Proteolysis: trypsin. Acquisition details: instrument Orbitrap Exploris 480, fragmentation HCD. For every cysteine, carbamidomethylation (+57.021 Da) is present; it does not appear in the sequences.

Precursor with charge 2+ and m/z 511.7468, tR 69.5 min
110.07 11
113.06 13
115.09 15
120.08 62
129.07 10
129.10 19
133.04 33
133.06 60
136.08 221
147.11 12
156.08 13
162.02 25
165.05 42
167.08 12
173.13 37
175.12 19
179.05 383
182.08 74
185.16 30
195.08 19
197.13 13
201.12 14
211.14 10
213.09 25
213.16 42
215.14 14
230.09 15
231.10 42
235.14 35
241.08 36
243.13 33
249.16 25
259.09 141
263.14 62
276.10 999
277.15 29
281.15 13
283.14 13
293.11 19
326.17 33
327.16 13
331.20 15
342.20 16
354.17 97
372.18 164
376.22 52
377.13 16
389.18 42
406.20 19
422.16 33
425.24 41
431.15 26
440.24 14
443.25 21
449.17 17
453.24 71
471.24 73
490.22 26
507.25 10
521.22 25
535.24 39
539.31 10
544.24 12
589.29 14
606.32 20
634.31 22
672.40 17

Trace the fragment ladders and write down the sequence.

Converting the precursor at m/z 511.7468 (2+) to neutral mass gives 1021.479 Da.

Series: y; read from: C-terminus; start: water plus a proton (19.018):
y1 179.05: +160.03 = C(+57.02)
y2 276.10: +97.05 = P
y3 389.18: +113.08 = L/I
From the last y ion up to MH+: 633.31 = a stretch that the mass alone does not identify

b ladder (N-terminus first), start = proton (1.007):
b2 259.09: +258.08 = possibly E + E
b3 372.18: +113.09 = L/I
b4 471.24: +99.06 = V
b5 634.31: +163.07 = Y
Whole peptide (MH+, less water) minus the last b ion: 370.17 = a stretch that the mass alone does not identify

Result: <258.08>LVYLPC, incomplete where a mass is shown. I and L are not distinguished.

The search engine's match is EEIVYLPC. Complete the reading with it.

EE accounts for the 258.08 gap (calc. 258.085).
The whole peptide comes to 1021.479 Da, against 1021.479 measured.

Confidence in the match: very strong, 99%
What each peak is: 133.04: immonium C(cam) | 136.08: immonium Y | 179.05: y1 | 185.16: internal-IV-CO | 211.14: internal-LP | 213.16: internal-IV | 215.14: internal-EI-CO | 231.10: a2 | 235.14: internal-VY-CO | 241.08: b2-H2O | 243.13: internal-EI | 249.16: internal-YL-CO | 259.09: b2 | 263.14: internal-VY | 276.10: y2 | 277.15: internal-YL | 342.20: internal-EIV | 354.17: b3-H2O | 372.18: b3 | 376.22: internal-IVY | 389.18: y3 | 443.25: a4 | 453.24: b4-H2O | 471.24: b4 | 634.31: b5